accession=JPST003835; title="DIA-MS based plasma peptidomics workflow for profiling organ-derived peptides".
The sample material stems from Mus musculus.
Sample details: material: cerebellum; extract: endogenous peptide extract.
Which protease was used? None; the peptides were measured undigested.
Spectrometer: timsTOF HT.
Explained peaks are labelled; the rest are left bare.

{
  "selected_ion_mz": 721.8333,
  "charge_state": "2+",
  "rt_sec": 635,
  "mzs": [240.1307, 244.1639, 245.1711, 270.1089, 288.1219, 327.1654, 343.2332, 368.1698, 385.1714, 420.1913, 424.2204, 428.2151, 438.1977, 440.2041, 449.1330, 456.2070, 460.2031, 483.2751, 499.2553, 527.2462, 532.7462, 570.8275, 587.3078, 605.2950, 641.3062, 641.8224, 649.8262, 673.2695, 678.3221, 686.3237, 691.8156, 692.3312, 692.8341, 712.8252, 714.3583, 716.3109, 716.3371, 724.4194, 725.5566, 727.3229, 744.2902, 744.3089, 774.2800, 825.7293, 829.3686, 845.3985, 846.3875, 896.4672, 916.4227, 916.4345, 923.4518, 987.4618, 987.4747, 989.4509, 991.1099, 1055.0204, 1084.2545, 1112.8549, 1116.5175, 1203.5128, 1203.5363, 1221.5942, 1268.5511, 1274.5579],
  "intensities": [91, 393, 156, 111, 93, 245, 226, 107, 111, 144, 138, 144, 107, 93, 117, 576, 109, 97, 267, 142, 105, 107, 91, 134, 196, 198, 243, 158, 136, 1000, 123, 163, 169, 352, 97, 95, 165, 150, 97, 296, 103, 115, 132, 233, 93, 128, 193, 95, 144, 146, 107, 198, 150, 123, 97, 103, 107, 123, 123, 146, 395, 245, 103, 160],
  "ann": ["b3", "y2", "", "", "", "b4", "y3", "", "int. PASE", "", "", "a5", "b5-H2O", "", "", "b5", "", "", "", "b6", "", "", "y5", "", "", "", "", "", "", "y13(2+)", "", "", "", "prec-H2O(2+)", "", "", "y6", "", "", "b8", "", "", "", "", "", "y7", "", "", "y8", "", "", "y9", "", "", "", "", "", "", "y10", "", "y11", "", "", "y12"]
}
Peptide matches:
1. APASEAAEEEDVPK, 99%
Modified residues: none | Calculated mass: 1441.6573 Da | Share of listed intensity explained: 46% | Backbone bonds with an ion: 11 of 13 | Taxon: Mus musculus | Measured neutral mass: 1441.652 Da | Residues the ladder does not order: E10-D11, P13-K14